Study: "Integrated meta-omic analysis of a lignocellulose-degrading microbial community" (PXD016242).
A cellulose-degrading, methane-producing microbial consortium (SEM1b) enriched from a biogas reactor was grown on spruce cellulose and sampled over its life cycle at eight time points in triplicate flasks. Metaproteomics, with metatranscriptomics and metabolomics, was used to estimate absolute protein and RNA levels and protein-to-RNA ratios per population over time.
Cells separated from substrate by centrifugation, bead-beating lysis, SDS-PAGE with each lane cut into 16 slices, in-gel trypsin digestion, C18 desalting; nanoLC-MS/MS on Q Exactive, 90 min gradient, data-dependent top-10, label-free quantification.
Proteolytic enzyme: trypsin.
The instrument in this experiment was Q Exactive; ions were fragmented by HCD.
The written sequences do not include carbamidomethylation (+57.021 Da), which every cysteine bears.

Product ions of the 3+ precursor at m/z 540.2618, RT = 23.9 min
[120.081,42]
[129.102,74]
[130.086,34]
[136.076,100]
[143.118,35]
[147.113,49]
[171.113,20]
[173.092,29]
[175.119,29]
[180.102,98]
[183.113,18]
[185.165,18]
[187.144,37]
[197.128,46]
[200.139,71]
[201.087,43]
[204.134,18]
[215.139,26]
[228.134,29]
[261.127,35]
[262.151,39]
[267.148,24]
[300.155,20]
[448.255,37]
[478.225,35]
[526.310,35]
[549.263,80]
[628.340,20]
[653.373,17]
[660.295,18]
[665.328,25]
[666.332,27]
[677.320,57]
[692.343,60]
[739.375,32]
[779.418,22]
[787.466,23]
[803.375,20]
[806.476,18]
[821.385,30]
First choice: NLDTAAENLQASESR (probable)
Matched intensity: 24%; Bonds covered: 6 of 14; Order taken from the database: N1-L2, D3-L9, S12-E13
Annotated peaks:
ion	m/z
y5	549.263
a2	200.139
y6	677.320
y2	262.151
y4	478.225
b2	228.134
y1	175.119
y6-NH3	660.295